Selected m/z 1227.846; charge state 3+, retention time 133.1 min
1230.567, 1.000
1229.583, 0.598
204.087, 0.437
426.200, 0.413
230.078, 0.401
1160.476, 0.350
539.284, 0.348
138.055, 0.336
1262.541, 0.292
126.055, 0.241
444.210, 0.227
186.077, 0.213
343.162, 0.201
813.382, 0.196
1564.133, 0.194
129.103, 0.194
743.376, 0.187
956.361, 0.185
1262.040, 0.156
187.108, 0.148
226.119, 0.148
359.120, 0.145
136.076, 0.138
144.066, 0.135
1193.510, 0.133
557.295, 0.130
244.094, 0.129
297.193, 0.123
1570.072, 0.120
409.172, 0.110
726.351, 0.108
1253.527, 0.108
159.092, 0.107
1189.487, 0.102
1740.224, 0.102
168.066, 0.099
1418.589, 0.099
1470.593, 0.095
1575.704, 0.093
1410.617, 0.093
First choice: DNLTLWTSDMQGDGESADAEQKEPAQDGEDQDVS, probability 60%; else anything else, probability 40%
Ions assigned:
1230.567, 1.000 ?
1229.583, 0.598 ?
204.087, 0.437 ?
426.200, 0.413 b4-H2O
230.078, 0.401 b2
1160.476, 0.350 y11
539.284, 0.348 b5-H2O
138.055, 0.336 ?
1262.541, 0.292 ?
126.055, 0.241 ?
444.210, 0.227 b4
186.077, 0.213 ?
343.162, 0.201 b3
813.382, 0.196 ?
1564.133, 0.194 ?
129.103, 0.194 ?
743.376, 0.187 b6
956.361, 0.185 ?
1262.040, 0.156 ?
187.108, 0.148 y2-H2O
226.119, 0.148 ?
359.120, 0.145 internal DQD
136.076, 0.138 ?
144.066, 0.135 ?
1193.510, 0.133 ?
557.295, 0.130 b5
244.094, 0.129 ?
297.193, 0.123 ?
1570.072, 0.120 ?
409.172, 0.110 ?
726.351, 0.108 b6-NH3
1253.527, 0.108 ?
159.092, 0.107 immonium W
1189.487, 0.102 ?
1740.224, 0.102 ?
168.066, 0.099 ?
1418.589, 0.099 ?
1470.593, 0.095 ?
1575.704, 0.093 ?
1410.617, 0.093 ?

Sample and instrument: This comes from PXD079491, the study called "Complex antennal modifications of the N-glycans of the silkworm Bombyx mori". Material from Bombyx mori was analysed. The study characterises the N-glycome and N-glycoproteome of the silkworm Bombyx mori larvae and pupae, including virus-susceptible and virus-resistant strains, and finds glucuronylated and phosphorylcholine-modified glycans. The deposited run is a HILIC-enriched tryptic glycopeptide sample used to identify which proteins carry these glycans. Experimental condition: extract: HILIC glycopeptide enrichment, trypsin in-solution digest. The digest was prepared with trypsin. Instrument = Q Exactive HF; fragmentation = HCD.